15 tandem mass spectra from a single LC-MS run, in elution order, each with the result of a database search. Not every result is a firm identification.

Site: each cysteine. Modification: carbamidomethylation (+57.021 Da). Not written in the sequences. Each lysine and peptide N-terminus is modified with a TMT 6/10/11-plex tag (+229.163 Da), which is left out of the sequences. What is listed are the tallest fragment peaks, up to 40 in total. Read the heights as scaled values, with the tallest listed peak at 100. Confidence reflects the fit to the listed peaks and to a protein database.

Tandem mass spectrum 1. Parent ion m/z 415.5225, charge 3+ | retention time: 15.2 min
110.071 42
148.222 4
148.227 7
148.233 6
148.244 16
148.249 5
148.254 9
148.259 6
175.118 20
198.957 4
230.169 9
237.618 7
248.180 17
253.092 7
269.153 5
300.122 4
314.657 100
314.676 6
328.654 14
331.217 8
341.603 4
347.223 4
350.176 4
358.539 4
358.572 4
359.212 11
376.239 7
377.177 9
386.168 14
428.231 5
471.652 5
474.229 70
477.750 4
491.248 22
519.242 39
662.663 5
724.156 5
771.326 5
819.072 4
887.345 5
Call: ECHDPSDR
Conf.: 0.99
Lower-ranked matches: none found
Explained intensity: 52%; Cleavages seen: 6 of 7; Measured neutral mass: 1243.546 Da
Identified fragments:
175.118 y_1
377.177 y_3
474.229 y_4
237.618 y_4++
359.212 b_1
519.242 b_2
328.654 b_3++
771.326 b_4
386.168 b_4++
331.217 a_1
491.248 a_2
253.092 internal HD
110.071 H immonium
230.169 cleaved tag

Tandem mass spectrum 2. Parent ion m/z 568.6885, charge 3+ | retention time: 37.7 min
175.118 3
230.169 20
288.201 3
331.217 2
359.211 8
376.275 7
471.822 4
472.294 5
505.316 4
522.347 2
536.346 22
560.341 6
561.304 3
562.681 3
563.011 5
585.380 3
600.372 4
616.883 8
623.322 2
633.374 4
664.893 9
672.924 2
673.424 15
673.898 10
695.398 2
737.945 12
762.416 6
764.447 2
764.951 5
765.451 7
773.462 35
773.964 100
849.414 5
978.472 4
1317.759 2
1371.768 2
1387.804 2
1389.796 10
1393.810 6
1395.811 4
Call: EILKEQEK
Conf.: 0.98
Lower-ranked matches: none found
Explained intensity: 38%; Cleavages seen: 7 of 7; Measured neutral mass: 1703.044 Da
Identified fragments:
376.275 y_1
505.316 y_2
633.374 y_3
762.416 y_4
560.341 y_5++
616.883 y_6++
673.424 y_7++
359.211 b_1
472.294 b_2
585.380 b_3
471.822 b_4++
536.346 b_5++
600.372 b_6++
664.893 b_7++
331.217 a_1
562.681 precursor-H2O+++
563.011 precursor-NH3+++
230.169 cleaved tag

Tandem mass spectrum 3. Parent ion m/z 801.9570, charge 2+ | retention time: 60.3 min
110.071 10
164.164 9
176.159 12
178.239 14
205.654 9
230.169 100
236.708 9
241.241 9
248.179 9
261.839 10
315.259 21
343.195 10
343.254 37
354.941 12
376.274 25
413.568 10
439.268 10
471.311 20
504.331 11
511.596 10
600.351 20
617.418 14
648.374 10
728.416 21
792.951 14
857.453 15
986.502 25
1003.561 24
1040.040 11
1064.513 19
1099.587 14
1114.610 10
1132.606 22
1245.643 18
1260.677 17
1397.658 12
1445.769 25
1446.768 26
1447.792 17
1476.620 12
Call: IQEGAEELQK
Conf.: 0.99
Lower-ranked matches: none found
Explained intensity: 58%; Cleavages seen: 8 of 9; Measured neutral mass: 1601.899 Da
Identified fragments:
376.274 y_1
504.331 y_2
617.418 y_3
1003.561 y_7
1132.606 y_8
1260.677 y_9
343.254 b_1
471.311 b_2
600.351 b_3
728.416 b_5
857.453 b_6
986.502 b_7
1099.587 b_8
1114.610 y_8-H2O
315.259 a_1
792.951 precursor-H2O++
230.169 cleaved tag

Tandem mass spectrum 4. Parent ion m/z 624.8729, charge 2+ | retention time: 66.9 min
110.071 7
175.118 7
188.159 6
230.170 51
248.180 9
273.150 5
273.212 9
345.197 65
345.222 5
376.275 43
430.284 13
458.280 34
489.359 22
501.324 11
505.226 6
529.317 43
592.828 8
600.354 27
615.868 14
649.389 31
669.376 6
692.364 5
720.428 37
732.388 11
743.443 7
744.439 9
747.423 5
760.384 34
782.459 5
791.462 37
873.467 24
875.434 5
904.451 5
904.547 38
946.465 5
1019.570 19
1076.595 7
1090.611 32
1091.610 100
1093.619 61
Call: DLAACIK
Conf.: 0.99
Lower-ranked matches: none found
Explained intensity: 62%; Cleavages seen: 6 of 6; Measured neutral mass: 1247.731 Da
Identified fragments:
376.275 y_1
489.359 y_2
649.389 y_3
720.428 y_4
791.462 y_5
904.547 y_6
345.197 b_1
458.280 b_2
529.317 b_3
600.354 b_4
760.384 b_5
873.467 b_6
430.284 a_2
501.324 a_3
732.388 a_5
615.868 precursor-H2O++
230.170 cleaved tag

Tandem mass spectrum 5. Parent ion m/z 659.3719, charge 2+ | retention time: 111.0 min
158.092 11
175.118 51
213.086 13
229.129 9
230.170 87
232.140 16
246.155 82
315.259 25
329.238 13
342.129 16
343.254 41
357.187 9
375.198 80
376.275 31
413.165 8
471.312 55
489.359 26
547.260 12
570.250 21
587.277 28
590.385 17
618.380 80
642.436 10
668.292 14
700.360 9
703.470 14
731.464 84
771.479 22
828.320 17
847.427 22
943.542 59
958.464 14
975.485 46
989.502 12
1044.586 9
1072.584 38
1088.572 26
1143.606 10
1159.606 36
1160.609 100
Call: VTVLEWEGR
Conf.: 0.90
Lower-ranked matches: none found
Explained intensity: 18%; Cleavages seen: 5 of 8; Measured neutral mass: 1316.729 Da
Identified fragments:
175.118 y_1
232.140 y_2
547.260 y_4
989.502 y_8
329.238 b_1
642.436 b_4
771.479 b_5
158.092 y_1-NH3
230.170 cleaved tag

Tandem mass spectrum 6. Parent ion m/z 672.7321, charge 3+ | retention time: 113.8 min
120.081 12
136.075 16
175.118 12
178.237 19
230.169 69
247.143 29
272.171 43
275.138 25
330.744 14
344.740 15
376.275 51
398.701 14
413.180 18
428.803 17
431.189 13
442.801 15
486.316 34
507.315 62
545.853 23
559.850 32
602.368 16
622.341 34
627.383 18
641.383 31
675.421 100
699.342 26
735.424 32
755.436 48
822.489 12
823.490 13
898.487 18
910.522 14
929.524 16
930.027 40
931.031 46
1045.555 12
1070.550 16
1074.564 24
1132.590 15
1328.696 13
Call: TKPVSFYLDMK
Conf.: 0.99
Lower-ranked matches: none found
Explained intensity: 47%; Cleavages seen: 8 of 10; Measured neutral mass: 2015.174 Da
Identified fragments:
376.275 y_1
507.315 y_2
622.341 y_3
735.424 y_4
898.487 y_5
1045.555 y_6
1132.590 y_7
1328.696 y_9
344.740 b_2++
442.801 b_4++
486.316 b_5++
559.850 b_6++
641.383 b_7++
755.436 b_9++
120.081 F immonium
136.075 Y immonium
230.169 cleaved tag

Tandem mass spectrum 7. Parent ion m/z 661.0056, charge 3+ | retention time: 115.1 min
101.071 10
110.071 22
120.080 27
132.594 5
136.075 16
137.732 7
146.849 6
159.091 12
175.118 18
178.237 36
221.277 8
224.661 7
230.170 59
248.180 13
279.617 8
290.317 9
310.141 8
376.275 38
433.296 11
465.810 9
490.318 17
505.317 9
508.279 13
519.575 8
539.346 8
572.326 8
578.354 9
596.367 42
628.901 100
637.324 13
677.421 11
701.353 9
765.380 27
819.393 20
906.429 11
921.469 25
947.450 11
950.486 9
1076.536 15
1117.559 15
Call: FMEQVGLQCSHFLR
Conf.: 0.99
Lower-ranked matches: none found
Explained intensity: 38%; Cleavages seen: 9 of 13; Measured neutral mass: 1979.995 Da
Identified fragments:
175.118 y_1
572.326 y_4
819.393 y_6
947.450 y_7
1117.559 y_9
508.279 b_2
637.324 b_3
765.380 b_4
921.469 b_6
101.071 Q immonium
110.071 H immonium
120.080 F immonium
230.170 cleaved tag

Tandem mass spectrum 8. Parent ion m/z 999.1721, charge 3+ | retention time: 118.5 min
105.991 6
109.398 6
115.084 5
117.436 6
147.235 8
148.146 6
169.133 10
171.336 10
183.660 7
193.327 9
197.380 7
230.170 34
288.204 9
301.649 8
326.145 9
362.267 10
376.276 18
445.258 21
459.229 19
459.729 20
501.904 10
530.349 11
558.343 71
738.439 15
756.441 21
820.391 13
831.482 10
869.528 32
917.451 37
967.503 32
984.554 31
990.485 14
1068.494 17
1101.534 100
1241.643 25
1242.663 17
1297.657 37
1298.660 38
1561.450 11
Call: SQLPTLDQEGGTQNPVPSPGMSQELR
Conf.: 0.90
Lower-ranked matches: none found
Explained intensity: 69%; Cleavages seen: 12 of 25; Measured neutral mass: 2994.494 Da
Identified fragments:
288.204 y_2
820.391 y_7
917.451 y_8
459.229 y_8++
1101.534 y_10
1297.657 y_12
445.258 b_2
558.343 b_3
756.441 b_5
869.528 b_6
984.554 b_7
1241.643 b_9
1298.660 b_10
738.439 b_5-H2O
530.349 a_3
230.170 cleaved tag
459.729 y_8++ isotope

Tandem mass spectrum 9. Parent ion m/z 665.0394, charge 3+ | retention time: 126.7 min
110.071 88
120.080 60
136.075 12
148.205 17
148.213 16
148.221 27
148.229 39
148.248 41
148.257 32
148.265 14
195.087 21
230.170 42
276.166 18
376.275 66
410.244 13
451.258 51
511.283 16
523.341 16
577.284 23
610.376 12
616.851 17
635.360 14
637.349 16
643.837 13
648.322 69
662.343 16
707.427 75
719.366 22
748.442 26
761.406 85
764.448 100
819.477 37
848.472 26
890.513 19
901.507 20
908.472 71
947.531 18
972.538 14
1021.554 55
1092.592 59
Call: SMEAIFLAHGPSFK
Conf.: 0.99
Lower-ranked matches: none found
Explained intensity: 69%; Cleavages seen: 11 of 13; Measured neutral mass: 1992.096 Da
Identified fragments:
376.275 y_1
523.341 y_2
610.376 y_3
707.427 y_4
764.448 y_5
901.507 y_6
451.258 y_6++
972.538 y_7
616.851 y_9++
577.284 b_3
648.322 b_4
761.406 b_5
908.472 b_6
1021.554 b_7
1092.592 b_8
643.837 b_10++
195.087 internal HG
110.071 H immonium
120.080 F immonium
230.170 cleaved tag

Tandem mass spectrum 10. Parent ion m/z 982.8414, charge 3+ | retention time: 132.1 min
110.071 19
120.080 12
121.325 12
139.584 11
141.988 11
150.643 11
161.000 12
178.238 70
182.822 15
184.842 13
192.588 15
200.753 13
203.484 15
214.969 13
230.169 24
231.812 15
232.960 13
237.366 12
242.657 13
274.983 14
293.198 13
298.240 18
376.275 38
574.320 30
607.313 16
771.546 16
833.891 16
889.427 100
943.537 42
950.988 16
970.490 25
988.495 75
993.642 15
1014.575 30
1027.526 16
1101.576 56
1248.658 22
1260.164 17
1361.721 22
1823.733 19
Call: CLAAEDVIFIGPDTHAIQAM(ox)GDK
Conf.: 0.90
Lower-ranked matches: none found
Explained intensity: 53%; Cleavages seen: 8 of 22; Measured neutral mass: 2945.502 Da
Identified fragments:
376.275 y_1
574.320 b_3
889.427 b_6
988.495 b_7
1101.576 b_8
1248.658 b_9
1361.721 b_10
970.490 b_16++
943.537 y_7-CH4SO
1014.575 y_8-CH4SO
110.071 H immonium
120.080 F immonium
230.169 cleaved tag

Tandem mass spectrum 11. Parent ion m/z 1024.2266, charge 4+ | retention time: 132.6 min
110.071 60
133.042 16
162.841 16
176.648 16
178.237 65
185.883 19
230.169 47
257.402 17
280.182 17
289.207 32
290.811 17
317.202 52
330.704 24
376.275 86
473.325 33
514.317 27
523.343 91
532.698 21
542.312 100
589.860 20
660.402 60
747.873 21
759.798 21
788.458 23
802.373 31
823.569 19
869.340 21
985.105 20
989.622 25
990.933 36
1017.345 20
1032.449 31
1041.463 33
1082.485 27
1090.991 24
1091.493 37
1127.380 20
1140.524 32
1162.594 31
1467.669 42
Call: SPQPPVEEEDEHFDDTVVCLDTYNCDLHFK
Conf.: 0.90
Lower-ranked matches: none found
Explained intensity: 65%; Cleavages seen: 11 of 29; Measured neutral mass: 4092.877 Da
Identified fragments:
376.275 y_1
523.343 y_2
660.402 y_3
330.704 y_3++
1162.594 y_7
317.202 b_1
542.312 b_3
802.373 b_12++
990.933 b_15++
1041.463 b_16++
1090.991 b_17++
1140.524 b_18++
1032.449 b_16-H2O++
1082.485 b_17-NH3++
289.207 a_1
514.317 a_3
110.071 H immonium
133.042 C(cam) immonium
230.169 cleaved tag
1091.493 b_17++ isotope

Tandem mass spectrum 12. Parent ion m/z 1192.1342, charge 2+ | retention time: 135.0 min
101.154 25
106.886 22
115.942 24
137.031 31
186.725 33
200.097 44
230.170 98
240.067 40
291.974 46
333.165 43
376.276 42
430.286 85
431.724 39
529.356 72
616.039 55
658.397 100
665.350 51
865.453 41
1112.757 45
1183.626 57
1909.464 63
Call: SLVEASCSGVSVLSLCEK
Conf.: 0.90
Lower-ranked matches: none found
Explained intensity: 48%; Cleavages seen: 5 of 17; Measured neutral mass: 2382.254 Da
Identified fragments:
376.276 y_1
665.350 y_3
430.286 b_2
529.356 b_3
658.397 b_4
1183.626 precursor-NH3++
230.170 cleaved tag

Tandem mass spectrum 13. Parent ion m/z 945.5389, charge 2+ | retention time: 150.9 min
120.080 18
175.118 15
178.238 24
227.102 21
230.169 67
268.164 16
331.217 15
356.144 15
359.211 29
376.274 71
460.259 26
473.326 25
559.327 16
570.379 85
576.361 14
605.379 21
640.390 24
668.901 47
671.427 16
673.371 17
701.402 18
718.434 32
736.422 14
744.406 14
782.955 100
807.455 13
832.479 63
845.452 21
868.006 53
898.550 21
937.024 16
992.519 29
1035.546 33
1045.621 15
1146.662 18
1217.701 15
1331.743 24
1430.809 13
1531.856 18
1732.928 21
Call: ETVNATFPVAIVMLR
Conf.: 0.99
Lower-ranked matches: none found
Explained intensity: 37%; Cleavages seen: 8 of 14; Measured neutral mass: 1889.063 Da
Identified fragments:
175.118 y_1
898.550 y_8
1045.621 y_9
1146.662 y_10
1217.701 y_11
1331.743 y_12
1430.809 y_13
1531.856 y_14
359.211 b_1
460.259 b_2
559.327 b_3
673.371 b_4
744.406 b_5
845.452 b_6
992.519 b_7
331.217 a_1
937.024 precursor-NH3++
268.164 internal PVA
120.080 F immonium
230.169 cleaved tag

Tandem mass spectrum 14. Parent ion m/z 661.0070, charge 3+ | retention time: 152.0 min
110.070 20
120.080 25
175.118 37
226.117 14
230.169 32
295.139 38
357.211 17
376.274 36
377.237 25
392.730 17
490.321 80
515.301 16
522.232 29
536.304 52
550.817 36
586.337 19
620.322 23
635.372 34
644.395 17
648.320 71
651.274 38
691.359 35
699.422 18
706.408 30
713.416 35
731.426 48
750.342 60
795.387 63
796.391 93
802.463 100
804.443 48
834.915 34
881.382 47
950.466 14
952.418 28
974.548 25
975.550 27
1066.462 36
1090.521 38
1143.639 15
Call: FIPGSALNAMVETMDR
Conf.: 0.99
Lower-ranked matches: none found
Explained intensity: 43%; Cleavages seen: 12 of 15; Measured neutral mass: 1979.999 Da
Identified fragments:
175.118 y_1
522.232 y_4
651.274 y_5
750.342 y_6
881.382 y_7
952.418 y_8
1066.462 y_9
377.237 b_1
490.321 b_2
644.395 b_4
731.426 b_5
802.463 b_6
713.416 b_5-H2O
120.080 F immonium
230.169 cleaved tag

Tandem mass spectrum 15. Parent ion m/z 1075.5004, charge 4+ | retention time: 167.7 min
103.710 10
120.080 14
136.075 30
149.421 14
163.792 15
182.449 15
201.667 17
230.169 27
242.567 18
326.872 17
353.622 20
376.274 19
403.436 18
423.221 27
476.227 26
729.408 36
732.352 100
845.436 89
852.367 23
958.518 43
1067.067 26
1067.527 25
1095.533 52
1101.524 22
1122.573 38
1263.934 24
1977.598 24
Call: DCAGVILYSAECATQVALDGIQCFGANGYINDFPM(ox)GR
Conf.: 0.60
Lower-ranked matches: none found
Measured neutral mass: 4297.972 Da
Identified fragments:
476.227 y_4
852.367 y_7
732.352 b_5
845.436 b_6
958.518 b_7
120.080 F immonium
136.075 Y immonium
230.169 cleaved tag

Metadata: organism=Felis catus. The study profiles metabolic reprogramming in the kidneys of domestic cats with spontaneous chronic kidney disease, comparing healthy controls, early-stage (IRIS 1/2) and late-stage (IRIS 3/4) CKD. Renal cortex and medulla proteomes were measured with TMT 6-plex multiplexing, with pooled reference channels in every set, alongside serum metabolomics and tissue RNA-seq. Sample conditions: material: kidney cortex. The peptides come from proteins digested with trypsin. The instrument used was Orbitrap Fusion Lumos.